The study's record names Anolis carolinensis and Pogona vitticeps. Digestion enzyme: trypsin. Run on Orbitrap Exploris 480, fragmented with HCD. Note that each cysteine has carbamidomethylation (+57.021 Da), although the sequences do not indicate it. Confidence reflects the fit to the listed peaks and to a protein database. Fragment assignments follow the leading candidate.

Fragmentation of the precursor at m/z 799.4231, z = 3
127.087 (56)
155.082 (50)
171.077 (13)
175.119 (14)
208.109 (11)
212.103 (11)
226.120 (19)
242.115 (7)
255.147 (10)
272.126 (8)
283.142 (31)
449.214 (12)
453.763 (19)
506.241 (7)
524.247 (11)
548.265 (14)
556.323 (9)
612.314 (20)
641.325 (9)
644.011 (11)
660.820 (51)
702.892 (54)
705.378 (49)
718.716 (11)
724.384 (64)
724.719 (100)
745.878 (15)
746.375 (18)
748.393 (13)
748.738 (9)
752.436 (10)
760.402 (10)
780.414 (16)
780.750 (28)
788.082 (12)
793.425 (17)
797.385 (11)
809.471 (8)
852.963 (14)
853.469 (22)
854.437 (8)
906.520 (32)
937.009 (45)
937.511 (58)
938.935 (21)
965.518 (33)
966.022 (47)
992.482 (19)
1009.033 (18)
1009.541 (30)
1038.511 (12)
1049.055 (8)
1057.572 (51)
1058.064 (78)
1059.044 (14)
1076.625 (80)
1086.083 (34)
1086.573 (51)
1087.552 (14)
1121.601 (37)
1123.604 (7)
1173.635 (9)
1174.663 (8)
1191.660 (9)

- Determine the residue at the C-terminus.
  That is arginine (R).

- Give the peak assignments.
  [(175.12, "y1 +R"), (556.32, "y6"), (752.44, "y8 +PV"), (809.47, "y9 +G"), (906.52, "y10 +P"), (453.76, "y10²⁺"), (1076.63, "y12 +GL"), (1191.66, "y13 +N[Deamidated]"), (702.89, "y15²⁺ +GR"), (760.40, "y16²⁺ +D"), (852.96, "y18²⁺ +GK"), (937.01, "y20²⁺ +PA"), (965.52, "y21²⁺ +G"), (1009.03, "y22²⁺ +S"), (1057.57, "y23²⁺ +P"), (1086.08, "y24²⁺ +G"), (724.38, "y24³⁺"), (1121.60, "y25²⁺ +A"), (780.41, "y26³⁺ +P"), (155.08, "b2 +GP"), (226.12, "b3 +A"), (283.14, "b4 +G"), (524.25, "b7 +PSG"), (992.48, "b12"), (660.82, "b15²⁺ +GRN[Deamidated]"), (745.88, "b17²⁺ +GL"), (1049.06, "y23-NH3²⁺"), (208.11, "b3-H2O"), (449.21, "b6-H2O"), (506.24, "b7-H2O"), (127.09, "a2"), (255.15, "a4"), (793.43, "p-H2O³⁺"), (242.12, "internal-GPS"), (724.72, "y24³⁺+i"), (746.38, "b17²⁺+i"), (780.75, "y26³⁺+i"), (853.47, "y18²⁺+i"), (937.51, "y20²⁺+i"), (966.02, "y21²⁺+i"), (1009.54, "y22²⁺+i"), (1058.06, "y23²⁺+i")]

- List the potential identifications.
  GPAGPSGPAGKDGRN[Deamidated]GLPGPVGPAGVR
Conf.: near certain, 99%
Other possibilities: none found